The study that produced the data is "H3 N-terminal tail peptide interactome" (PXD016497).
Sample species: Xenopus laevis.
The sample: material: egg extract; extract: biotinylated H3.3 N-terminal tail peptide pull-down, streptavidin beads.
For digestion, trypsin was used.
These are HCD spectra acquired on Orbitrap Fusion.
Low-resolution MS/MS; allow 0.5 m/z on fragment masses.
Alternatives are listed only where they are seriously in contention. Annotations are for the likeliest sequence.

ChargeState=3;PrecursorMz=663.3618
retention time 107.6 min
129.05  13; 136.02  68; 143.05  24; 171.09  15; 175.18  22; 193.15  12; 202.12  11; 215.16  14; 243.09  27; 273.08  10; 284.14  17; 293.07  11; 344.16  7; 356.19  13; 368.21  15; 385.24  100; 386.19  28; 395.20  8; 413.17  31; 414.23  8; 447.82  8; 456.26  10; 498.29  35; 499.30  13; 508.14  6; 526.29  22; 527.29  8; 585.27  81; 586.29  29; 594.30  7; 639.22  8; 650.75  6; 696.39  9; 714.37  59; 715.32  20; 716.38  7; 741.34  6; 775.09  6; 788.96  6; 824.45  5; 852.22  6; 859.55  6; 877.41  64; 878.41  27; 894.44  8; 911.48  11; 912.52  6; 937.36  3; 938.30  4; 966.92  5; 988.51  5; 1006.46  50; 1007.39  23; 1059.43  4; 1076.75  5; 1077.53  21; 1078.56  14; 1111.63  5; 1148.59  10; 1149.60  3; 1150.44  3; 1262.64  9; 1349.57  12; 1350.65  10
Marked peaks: 175.18 y1, 385.24 y3, 193.15 y3++, 498.29 y4, 585.27 y5, 293.07 y5++, 714.37 y6, 877.41 y7, 1006.46 y8, 1077.53 y9, 1148.59 y10, 1262.64 y11, 1349.57 y12, 171.09 b2, 284.14 b3, 413.17 b4, 526.29 b5, 639.22 b6, 911.48 b9, 456.26 b9++, 1111.63 b11, 368.21 y3-NH3, 696.39 y6-H2O, 859.55 y7-H2O, 988.51 y8-H2O, 1059.43 y9-H2O, 395.20 b4-H2O, 894.44 b9-NH3, 143.05 a2, 136.02 Imm-Y, 386.19 y3 iso1, 414.23 b4 iso1, 499.30 y4 iso1, 527.29 b5 iso1, 586.29 y5 iso1, 715.32 y6 iso1, 878.41 y7 iso1, 912.52 b9 iso1, 1007.39 y8 iso1, 1078.56 y9 iso1, 1149.60 y10 iso1, 1350.65 y12 iso1
Sequence: GLIEIISNAAEYESIPIR - 0.99
PTMs: none
Calculated mass: 1987.0626 Da
Explained intensity: 84%
Cleavages seen: 15 of 17
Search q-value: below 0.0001